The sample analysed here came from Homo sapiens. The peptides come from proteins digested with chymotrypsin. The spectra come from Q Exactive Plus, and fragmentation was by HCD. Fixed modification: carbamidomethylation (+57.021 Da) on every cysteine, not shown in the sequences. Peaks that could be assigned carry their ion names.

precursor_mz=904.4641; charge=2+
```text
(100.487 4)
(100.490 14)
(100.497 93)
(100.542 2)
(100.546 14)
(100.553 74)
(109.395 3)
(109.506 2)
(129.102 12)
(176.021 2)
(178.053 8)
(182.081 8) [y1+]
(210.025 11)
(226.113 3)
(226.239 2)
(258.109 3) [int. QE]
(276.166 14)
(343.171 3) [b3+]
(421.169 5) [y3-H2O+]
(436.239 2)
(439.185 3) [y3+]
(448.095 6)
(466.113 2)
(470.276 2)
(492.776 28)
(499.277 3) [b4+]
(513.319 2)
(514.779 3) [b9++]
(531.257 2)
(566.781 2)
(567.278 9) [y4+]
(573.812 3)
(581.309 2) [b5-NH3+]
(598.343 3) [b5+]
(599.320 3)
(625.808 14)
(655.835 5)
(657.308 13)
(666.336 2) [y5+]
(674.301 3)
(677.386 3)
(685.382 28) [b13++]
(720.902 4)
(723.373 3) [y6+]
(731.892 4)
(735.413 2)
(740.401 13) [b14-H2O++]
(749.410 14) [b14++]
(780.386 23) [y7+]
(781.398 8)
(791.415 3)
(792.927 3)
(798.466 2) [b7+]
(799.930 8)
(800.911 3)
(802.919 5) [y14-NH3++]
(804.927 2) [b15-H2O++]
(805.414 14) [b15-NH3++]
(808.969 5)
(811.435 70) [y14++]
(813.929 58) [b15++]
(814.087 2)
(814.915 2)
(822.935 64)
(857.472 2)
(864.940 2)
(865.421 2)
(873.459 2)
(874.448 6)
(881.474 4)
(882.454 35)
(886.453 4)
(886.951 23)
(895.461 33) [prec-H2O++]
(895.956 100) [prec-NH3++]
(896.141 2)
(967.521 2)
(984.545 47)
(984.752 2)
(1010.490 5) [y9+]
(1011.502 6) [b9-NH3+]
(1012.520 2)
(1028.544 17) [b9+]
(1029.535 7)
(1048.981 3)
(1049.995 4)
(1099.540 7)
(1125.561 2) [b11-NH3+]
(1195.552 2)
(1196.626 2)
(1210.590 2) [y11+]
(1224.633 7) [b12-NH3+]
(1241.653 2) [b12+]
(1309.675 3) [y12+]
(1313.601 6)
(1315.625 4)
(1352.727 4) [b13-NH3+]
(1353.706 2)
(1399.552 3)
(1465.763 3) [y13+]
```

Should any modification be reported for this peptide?
No reportable modification.

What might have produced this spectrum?
GERRVTVTEGGVKQEY
Probability correct: 99%

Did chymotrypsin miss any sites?
None present.

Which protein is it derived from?
RNA 2'-O-methyltransferase FBLL1 (FBLL1, A6NHQ2), residues 131 to 146.

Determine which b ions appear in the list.
b3, b4, b5, b7, b9, b12, b13, b14 and b15.

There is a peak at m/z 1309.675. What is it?
The identity of the m/z 1309.675 peak is y12+: the last 12 residues (VTVTEGGVKQEY), charge 1+.